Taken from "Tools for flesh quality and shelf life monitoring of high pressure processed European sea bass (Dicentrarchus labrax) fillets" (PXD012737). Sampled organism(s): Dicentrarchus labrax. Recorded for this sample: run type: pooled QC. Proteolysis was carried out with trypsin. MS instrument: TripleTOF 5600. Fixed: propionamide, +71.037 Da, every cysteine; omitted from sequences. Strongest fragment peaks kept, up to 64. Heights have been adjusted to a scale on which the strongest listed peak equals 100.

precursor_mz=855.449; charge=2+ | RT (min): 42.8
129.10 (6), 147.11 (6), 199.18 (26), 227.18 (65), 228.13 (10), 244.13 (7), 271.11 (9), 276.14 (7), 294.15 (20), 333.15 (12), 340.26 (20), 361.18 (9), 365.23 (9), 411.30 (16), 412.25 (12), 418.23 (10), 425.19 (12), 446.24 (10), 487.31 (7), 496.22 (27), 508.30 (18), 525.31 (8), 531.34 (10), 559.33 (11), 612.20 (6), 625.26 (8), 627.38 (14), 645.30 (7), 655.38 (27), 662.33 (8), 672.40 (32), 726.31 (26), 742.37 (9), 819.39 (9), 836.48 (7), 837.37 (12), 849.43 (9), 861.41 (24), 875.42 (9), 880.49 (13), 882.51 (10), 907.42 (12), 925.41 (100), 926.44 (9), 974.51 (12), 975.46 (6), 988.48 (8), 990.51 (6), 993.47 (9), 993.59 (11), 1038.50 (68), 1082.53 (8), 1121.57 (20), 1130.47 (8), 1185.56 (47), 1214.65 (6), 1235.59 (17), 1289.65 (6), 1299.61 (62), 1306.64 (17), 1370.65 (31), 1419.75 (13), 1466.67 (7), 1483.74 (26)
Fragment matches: y2 +M[+15.9949]K (294.15), y3 +M (425.19), y4 +A (496.22), y5 +E (625.26), y6 +T (726.31), y8 +AQ (925.41), y9 +L (1038.50), y10 +F (1185.56), y11 +N (1299.61), y12 +A (1370.65), y13 +L (1483.74), y13^2+ (742.37), b2 +IL (227.18), b3 +L (340.26), b4 +A (411.30), b6 +NF (672.40), y2-H2O (276.14), y8-CH4SO (861.41), y10-CH4SO (1121.57), y12-CH4SO (1306.64), b5-NH3 (508.30), b6-NH3 (655.38), internal LLAN (412.25), internal LANF (446.24)
Candidates, best first: {"ILLANFLAQTEAMM[+15.9949]K": "almost certain"}
Mods: oxidation on M14
Chemical formula: C76H128N18O22S2
Monoisotopic mass: 1708.8892 Da
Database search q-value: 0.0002